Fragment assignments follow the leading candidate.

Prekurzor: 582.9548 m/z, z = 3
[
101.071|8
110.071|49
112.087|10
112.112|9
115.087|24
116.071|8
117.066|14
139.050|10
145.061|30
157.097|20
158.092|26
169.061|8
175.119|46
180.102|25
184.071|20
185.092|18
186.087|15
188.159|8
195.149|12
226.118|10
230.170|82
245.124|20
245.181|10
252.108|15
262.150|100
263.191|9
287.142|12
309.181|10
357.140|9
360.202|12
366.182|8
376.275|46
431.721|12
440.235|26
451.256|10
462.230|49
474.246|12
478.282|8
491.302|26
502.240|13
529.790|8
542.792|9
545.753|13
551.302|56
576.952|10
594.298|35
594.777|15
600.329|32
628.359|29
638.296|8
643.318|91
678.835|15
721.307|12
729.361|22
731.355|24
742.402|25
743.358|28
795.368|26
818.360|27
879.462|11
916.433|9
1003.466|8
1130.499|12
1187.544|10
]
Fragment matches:
262.150,y2
643.318,b11^2+
230.170,intact tag
462.230,y4
175.119,y1
600.329,b4-NH3
743.358,b13^2+
818.360,y8
158.092,y1-NH3
245.124,y2-NH3
678.835,b12^2+
1130.499,y11
721.307,y7
112.087,immonium R-NH3
309.181,b4^2+
576.952,precursor-H2O^3+
357.140,internal PSGD
101.071,immonium Q
Matches: {"(+229.16)-SGSRPQSPSGDAESR": "high"}
Modifications: a TMT 6/10/11-plex tag on the N-terminus
Elemental formula: C66[13C]4H116N23[15N]O28
Calculated mass: 1745.8495 Da
Intensity explained: 42%
Bond coverage: 7 of 14
Taxon: Mus musculus
Precursor neutral mass: 1745.843 Da
Residues whose order the peaks leave open: S1-R4, P5-S7, S9-D11

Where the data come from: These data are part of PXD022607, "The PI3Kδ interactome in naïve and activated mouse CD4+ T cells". Species of origin: Mus musculus. Conditions of this sample: material: CD4+ T cell blasts; extract: streptavidin affinity purification; mixed: p110δ-AviTag vs control pull-down, unstimulated vs TCR-stimulated. The protease here was trypsin. Fragmentation was carried out by HCD, with Q Exactive Plus as the instrument.